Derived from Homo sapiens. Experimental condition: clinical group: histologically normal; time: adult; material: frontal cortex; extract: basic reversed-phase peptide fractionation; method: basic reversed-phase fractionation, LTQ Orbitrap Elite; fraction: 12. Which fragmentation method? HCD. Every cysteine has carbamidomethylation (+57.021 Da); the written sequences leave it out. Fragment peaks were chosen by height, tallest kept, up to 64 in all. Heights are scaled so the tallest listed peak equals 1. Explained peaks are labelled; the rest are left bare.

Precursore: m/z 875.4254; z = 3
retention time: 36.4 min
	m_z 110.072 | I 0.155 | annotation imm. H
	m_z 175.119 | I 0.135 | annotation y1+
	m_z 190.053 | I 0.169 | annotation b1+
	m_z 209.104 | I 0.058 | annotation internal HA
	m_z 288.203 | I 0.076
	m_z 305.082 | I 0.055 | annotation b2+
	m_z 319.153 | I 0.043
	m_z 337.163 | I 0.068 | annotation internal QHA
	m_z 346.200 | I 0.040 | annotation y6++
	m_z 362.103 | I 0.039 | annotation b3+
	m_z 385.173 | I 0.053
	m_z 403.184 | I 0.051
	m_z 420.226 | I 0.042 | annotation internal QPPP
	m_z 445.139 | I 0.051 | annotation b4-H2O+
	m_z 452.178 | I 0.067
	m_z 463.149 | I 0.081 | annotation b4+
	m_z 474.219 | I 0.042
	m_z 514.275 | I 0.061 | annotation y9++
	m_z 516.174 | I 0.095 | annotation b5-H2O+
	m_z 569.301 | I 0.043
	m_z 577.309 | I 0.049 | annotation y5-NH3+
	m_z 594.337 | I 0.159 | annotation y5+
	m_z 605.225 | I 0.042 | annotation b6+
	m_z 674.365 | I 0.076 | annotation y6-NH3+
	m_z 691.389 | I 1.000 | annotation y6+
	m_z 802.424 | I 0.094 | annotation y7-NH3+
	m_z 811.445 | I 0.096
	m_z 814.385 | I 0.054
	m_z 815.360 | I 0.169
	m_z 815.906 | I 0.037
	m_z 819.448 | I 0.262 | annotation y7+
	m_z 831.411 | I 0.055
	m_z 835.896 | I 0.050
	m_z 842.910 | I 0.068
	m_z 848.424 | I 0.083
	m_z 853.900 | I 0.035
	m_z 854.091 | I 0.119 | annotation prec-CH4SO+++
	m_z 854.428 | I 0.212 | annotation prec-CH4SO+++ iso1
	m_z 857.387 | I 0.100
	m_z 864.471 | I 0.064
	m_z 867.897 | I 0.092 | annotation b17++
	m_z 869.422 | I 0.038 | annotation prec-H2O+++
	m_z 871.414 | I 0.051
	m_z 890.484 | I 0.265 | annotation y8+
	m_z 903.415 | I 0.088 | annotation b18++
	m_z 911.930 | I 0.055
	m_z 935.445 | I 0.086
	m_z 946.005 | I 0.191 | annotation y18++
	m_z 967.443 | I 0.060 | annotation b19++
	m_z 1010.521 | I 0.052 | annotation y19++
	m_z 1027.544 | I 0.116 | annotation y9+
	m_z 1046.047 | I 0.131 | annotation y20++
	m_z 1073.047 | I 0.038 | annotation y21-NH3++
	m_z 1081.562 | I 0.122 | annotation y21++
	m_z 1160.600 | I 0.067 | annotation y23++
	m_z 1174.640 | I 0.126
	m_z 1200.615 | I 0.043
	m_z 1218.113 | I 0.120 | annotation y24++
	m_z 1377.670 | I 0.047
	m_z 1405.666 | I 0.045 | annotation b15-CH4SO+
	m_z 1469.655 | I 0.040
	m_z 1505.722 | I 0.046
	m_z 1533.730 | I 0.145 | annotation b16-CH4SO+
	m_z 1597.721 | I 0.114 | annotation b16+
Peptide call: [+42.0106]-M[+15.9949]DGTAAEPRPGAGSLQHAQPPPQPR
Conf.: 99%
Could also be: nothing close
Calculated monoisotopic mass: 2623.2561 Da | Share of listed intensity explained: 74% | Backbone bonds with an ion: 13 of 24 | Residues whose order the peaks leave open: P8-Q16, P21-P24